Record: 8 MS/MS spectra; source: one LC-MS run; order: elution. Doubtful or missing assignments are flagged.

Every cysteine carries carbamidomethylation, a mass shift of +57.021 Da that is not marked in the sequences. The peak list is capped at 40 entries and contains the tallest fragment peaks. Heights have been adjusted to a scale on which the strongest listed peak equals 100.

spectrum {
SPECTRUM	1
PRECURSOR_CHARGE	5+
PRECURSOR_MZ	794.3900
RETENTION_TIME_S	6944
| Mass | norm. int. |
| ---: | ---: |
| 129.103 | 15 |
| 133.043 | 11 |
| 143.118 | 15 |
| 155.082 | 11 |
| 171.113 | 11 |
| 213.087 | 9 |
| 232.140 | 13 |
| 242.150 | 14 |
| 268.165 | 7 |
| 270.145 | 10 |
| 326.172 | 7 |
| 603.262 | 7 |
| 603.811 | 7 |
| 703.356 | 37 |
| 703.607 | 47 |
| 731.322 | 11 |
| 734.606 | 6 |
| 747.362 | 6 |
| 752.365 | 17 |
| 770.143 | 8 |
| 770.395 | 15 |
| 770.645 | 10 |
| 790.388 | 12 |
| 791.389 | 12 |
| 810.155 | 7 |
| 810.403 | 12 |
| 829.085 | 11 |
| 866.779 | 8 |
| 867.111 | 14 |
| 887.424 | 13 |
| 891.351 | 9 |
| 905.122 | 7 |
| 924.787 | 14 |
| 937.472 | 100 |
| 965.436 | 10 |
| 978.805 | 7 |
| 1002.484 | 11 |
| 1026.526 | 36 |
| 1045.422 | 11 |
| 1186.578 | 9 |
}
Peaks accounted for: 965.436 is y8; 603.811 is y10++; 1186.578 is y20++; 791.389 is y20+++; 829.085 is y21+++; 866.779 is y22+++; 905.122 is y23+++; 937.472 is y24+++; 1026.526 is y27+++; 603.262 is b6; 731.322 is b7; 891.351 is b8; 1045.422 is b10; 270.145 is b3-H2O; 143.118 is int GL-CO; 155.082 is int PG; 171.113 is int GL; 213.087 is int PD; 268.165 is int PGL; 326.172 is int LPD; 133.043 is Imm-C(cam); 867.111 is y22+++ 13C
Potential peptides:
#1 SSIEDAQCPGLPDLIEENHVVNKTDLKVDCLSSER - 0.90

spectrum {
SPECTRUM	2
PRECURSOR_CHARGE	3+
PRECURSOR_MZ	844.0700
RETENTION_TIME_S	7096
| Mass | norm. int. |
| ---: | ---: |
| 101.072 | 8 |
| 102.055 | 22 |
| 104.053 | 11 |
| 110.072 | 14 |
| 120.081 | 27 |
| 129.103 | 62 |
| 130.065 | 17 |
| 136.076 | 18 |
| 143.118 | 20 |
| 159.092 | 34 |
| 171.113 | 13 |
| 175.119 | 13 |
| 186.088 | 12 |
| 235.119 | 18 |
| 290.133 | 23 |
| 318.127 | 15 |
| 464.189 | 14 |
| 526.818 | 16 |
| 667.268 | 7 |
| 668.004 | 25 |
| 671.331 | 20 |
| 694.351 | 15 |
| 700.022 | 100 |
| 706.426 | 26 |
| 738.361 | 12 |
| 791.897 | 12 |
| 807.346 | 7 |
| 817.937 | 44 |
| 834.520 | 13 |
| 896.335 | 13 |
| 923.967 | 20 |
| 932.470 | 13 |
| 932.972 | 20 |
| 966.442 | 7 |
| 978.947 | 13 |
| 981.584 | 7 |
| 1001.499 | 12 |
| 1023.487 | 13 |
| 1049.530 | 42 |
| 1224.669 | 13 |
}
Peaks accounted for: 175.119 is y1; 706.426 is y6; 834.520 is y7; 981.584 is y8; 526.818 is y9++; 1224.669 is y11; 817.937 is y15++; 932.470 is y17++; 1049.530 is y19++; 700.022 is y19+++; 738.361 is y20+++; 318.127 is b2; 667.268 is b5; 896.335 is b7; 923.967 is y17-NH3++; 290.133 is a2; 143.118 is int VA-CO; 171.113 is int VA; 186.088 is int NA; 235.119 is int PH; 464.189 is int DPHN; 101.072 is Imm-Q; 104.053 is Imm-M; 110.072 is Imm-H; 120.081 is Imm-F; 159.092 is Imm-W; 932.972 is y17++ 13C
Potential peptides:
#1 MWDPHNDPNAQGDAFKTLFVAR - 0.90

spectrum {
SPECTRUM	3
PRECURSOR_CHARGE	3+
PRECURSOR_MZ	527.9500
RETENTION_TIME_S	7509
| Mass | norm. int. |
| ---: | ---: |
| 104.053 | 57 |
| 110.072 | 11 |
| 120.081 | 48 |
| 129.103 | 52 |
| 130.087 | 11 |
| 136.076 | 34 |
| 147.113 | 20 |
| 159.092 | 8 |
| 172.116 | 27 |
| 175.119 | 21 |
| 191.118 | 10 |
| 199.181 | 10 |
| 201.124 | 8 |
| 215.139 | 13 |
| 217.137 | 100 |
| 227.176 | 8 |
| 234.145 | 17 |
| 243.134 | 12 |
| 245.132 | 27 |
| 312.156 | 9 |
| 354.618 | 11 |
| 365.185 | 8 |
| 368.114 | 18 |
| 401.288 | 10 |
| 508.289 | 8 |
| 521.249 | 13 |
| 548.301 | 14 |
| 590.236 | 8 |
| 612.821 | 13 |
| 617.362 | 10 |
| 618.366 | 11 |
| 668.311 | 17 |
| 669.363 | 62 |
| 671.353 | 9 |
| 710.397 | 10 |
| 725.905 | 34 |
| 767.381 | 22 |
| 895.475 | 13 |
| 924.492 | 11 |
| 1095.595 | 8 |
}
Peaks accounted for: 147.113 is y1; 234.145 is y2; 365.185 is y3; 668.311 is y6; 767.381 is y7; 895.475 is y8; 1095.595 is y10; 548.301 is y10++; 612.821 is y11++; 669.363 is y12++; 725.905 is y13++; 245.132 is b2; 129.103 is y1-H2O; 130.087 is y1-NH3; 217.137 is a2; 199.181 is int LL-CO; 201.124 is int SL; 215.139 is int LE-CO; 227.176 is int LL; 243.134 is int LE; 104.053 is Imm-M
Potential peptides:
#1 MLLESLKVATMMSK - 0.99

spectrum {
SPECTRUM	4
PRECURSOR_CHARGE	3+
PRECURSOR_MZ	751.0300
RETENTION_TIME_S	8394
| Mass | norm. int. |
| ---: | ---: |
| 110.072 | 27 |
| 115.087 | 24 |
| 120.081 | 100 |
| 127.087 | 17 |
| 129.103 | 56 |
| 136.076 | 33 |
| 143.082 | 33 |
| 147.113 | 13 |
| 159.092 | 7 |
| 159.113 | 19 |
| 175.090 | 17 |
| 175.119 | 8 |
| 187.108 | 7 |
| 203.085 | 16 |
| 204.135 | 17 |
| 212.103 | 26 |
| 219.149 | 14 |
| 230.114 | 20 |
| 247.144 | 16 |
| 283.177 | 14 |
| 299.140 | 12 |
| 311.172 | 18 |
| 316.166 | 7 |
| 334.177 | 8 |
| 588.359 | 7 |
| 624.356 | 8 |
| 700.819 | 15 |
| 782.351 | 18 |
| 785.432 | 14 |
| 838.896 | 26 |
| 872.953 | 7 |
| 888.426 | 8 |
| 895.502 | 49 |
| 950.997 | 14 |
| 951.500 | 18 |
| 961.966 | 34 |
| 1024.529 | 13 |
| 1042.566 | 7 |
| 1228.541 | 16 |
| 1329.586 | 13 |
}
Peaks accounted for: 147.113 is y1; 204.135 is y2; 1228.541 is y11; 1329.586 is y12; 700.819 is y13++; 782.351 is y14++; 838.896 is y15++; 888.426 is y16++; 961.966 is y17++; 143.082 is b2; 230.114 is b3; 129.103 is y1-H2O; 187.108 is y2-NH3; 212.103 is b3-H2O; 311.172 is b4-H2O; 115.087 is a2; 175.090 is int AM-CO; 203.085 is int AM; 219.149 is int VF-CO; 247.144 is int VF; 316.166 is int SVF-H2O; 334.177 is int SVF; 120.081 is Imm-F; 136.076 is Imm-Y
Potential peptides:
#1 AASVFVLYATSCAN[+0.9840]NFAMKGK - 0.45
#2 AASVFVLYATSCANN[+0.9840]FAMKGK - 0.45
The site of the modification is ambiguous.

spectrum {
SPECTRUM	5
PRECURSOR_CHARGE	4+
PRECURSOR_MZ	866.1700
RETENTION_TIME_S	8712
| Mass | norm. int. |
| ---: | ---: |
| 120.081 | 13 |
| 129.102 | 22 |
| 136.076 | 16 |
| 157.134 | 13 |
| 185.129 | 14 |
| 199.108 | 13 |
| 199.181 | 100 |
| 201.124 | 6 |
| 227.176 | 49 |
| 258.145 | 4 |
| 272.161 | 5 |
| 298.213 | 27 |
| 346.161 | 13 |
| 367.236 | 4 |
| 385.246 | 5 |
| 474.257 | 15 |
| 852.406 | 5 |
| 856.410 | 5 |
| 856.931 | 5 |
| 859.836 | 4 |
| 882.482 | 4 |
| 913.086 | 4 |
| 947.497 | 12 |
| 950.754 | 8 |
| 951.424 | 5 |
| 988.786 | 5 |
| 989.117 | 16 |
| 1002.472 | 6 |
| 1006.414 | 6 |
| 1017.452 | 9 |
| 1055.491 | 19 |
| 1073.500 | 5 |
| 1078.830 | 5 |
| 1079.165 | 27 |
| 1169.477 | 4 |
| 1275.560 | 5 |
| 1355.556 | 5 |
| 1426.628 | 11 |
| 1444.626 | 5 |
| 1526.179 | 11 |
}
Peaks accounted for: 474.257 is y4; 1006.414 is y8; 1169.477 is y9; 1355.556 is y11; 1275.560 is y21++; 988.786 is y25+++; 1526.179 is y26++; 1055.491 is y27+++; 1079.165 is y28+++; 227.176 is b2; 298.213 is b3; 129.102 is y1-H2O; 258.145 is y2-H2O; 199.181 is a2; 157.134 is int IA-CO; 185.129 is int IA; 199.108 is int PT; 201.124 is int LS; 272.161 is int ALS; 385.246 is int IALS; 136.076 is Imm-Y; 989.117 is y25+++ 13C
Potential peptides:
#1 LIALSIDSVEDHLAWSKDIN[+0.9840]AYNCEEPTEK - 0.85
#2 none of these - 0.15

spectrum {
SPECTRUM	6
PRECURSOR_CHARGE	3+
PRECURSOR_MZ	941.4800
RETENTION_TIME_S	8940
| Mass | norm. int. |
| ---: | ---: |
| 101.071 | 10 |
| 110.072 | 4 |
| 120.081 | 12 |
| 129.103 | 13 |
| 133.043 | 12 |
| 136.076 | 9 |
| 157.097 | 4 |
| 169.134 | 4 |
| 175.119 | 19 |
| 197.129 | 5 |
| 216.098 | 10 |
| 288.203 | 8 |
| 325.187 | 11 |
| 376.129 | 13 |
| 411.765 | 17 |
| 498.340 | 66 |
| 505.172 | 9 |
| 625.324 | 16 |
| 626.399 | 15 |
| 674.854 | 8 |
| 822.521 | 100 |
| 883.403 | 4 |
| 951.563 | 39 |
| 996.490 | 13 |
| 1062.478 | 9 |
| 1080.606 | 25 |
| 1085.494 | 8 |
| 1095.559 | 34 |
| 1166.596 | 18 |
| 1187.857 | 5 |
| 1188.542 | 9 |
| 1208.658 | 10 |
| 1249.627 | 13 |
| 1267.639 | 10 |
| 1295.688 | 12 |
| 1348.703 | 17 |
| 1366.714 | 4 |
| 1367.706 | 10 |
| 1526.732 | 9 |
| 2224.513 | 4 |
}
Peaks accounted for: 175.119 is y1; 288.203 is y2; 498.340 is y4; 626.399 is y5; 822.521 is y7; 411.765 is y7++; 951.563 is y8; 1080.606 is y9; 1208.658 is y10; 1295.688 is y11; 883.403 is b8; 996.490 is b9; 1095.559 is b10; 1166.596 is b11; 1267.639 is b12; 1366.714 is b13; 1526.732 is b14; 1249.627 is b12-H2O; 625.324 is b12-H2O++; 1348.703 is b13-H2O; 674.854 is b13-H2O++; 169.134 is int PV-CO; 197.129 is int PV; 216.098 is int SQ; 325.187 is int PVQ; 376.129 is int CSQ; 505.172 is int CSQE; 101.071 is Imm-Q; 110.072 is Imm-H; 120.081 is Imm-F; 133.043 is Imm-C(cam); 1367.706 is b13 13C
Potential peptides:
#1 AAENNVFHLVATVCSQEEPVQPLLR with an M+1 precursor - 0.90

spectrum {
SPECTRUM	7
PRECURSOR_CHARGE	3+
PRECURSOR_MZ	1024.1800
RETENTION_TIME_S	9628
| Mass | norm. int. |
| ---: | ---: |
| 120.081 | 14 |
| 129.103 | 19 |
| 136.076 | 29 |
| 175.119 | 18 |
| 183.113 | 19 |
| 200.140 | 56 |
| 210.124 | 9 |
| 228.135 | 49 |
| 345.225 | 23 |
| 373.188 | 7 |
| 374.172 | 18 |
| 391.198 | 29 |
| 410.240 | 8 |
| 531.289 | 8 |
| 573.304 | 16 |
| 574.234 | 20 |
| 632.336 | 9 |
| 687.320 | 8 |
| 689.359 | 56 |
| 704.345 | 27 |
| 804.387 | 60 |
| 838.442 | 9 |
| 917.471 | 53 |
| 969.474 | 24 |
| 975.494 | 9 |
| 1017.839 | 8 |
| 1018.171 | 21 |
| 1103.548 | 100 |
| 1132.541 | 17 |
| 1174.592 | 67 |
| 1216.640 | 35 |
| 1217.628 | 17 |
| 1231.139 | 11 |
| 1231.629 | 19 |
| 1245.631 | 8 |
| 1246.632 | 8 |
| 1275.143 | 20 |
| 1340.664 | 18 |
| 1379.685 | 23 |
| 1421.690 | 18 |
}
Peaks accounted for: 175.119 is y1; 345.225 is y3; 531.289 is y5; 632.336 is y6; 689.359 is y7; 804.387 is y8; 917.471 is y9; 1103.548 is y10; 1216.640 is y11; 1379.685 is y12; 1174.592 is y21++; 1231.139 is y22++; 1421.690 is y25++; 228.135 is b2; 391.198 is b3; 210.124 is b2-H2O; 373.188 is b3-H2O; 374.172 is b3-NH3; 704.345 is b6-H2O; 200.140 is a2; 1017.839 is precursor-H2O+++; 1018.171 is precursor-NH3+++; 136.076 is Imm-Y
Potential peptides:
#1 QVYMSLPQGEKVQAMYIWIDGTGEGLR with an M+1 precursor - 0.90

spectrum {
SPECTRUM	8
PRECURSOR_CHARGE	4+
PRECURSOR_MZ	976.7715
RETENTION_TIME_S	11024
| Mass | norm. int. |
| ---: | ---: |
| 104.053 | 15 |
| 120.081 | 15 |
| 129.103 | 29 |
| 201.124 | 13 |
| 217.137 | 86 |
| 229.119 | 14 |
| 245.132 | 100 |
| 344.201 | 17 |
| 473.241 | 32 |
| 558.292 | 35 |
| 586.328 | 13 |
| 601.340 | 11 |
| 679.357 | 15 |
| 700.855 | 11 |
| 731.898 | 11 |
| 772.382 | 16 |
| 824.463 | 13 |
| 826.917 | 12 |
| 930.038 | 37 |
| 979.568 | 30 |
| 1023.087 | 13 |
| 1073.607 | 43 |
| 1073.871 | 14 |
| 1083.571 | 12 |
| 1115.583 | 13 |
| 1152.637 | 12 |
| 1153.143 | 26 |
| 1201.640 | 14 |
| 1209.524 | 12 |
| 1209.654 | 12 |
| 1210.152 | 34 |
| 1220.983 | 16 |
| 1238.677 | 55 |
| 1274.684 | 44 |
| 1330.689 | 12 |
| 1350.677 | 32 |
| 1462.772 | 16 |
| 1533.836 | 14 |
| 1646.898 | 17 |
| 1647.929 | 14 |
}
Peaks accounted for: 1462.772 is y13; 731.898 is y13++; 1533.836 is y14; 1646.898 is y15; 930.038 is y17++; 979.568 is y18++; 1023.087 is y19++; 1073.607 is y20++; 1152.637 is y22++; 1210.152 is y23++; 1238.677 is y24++; 245.132 is b2; 344.201 is b3; 473.241 is b4; 586.328 is b5; 1115.583 is b10; 558.292 is b10++; 679.357 is b12++; 129.103 is y1-H2O; 1201.640 is y23-NH3++; 217.137 is a2; 201.124 is int LS; 229.119 is int VE; 104.053 is Imm-M; 1153.143 is y22++ 13C
Potential peptides:
#1 MLVELSKAQDIEAGDGTTSVVIIAGSLLDSCTKLLQK - 0.90

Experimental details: Organism(s): Homo sapiens. Conditions of this sample: strain: K562; material: cytoplasmic fraction; extract: total protein; method: nanoLC-MS/MS Q Exactive Plus, data-dependent. The proteins underwent trypsin digestion. Fragmentation type: HCD.